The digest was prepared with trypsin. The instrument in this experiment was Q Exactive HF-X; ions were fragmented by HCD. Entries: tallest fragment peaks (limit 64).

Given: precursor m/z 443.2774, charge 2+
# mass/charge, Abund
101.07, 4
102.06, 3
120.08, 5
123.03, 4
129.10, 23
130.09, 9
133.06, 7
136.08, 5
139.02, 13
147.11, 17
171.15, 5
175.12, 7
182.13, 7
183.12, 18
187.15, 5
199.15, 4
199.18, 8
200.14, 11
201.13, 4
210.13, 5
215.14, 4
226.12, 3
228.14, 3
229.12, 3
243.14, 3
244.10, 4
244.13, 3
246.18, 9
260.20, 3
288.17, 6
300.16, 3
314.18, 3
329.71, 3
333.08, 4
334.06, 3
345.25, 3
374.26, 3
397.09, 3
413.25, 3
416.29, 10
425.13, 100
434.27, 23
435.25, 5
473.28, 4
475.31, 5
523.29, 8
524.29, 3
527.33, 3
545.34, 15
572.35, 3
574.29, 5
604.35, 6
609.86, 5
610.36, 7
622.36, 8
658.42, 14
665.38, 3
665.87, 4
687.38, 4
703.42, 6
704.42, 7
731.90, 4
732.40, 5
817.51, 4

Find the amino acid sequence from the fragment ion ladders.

The 2+ precursor at m/z 443.2774 corresponds to a neutral mass of 884.540 Da.

y series | from C-terminus | start H2O + H+ (19.018):
y1 147.11: +128.09 = K
y2 246.18: +99.07 = V
y3 345.25: +99.07 = V
y4 416.29: +71.04 = A
y5 545.34: +129.05 = E
y6 658.42: +113.08 = L/I
From the final y ion to the whole peptide (MH+): 227.13 = possibly A + R, or L/I + N, or Q + V

That gives <227.13>LEAVVK; these steps do not settle the rest. Each L may be isoleucine.

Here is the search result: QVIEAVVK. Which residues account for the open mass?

Gap 227.13 -> QV (227.127)
The whole peptide comes to 884.533 Da, against 884.540 measured.

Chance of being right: 0.90
Ion assignments:
y1	147.11
y2	246.18
y3	345.25
y4	416.29
y5	545.34
y6	658.42
y6++	329.71
b2	228.14
y1-H2O	129.10
y1-NH3	130.09
y5-H2O	527.33
b2-H2O	210.13
b5-H2O	523.29
b6-H2O	622.36
a1	101.07
a2	200.14
precursor-H2O++	434.27
int. EAV	300.16
int. IEA	314.18
int. VIEA	413.25
imm(E)	102.06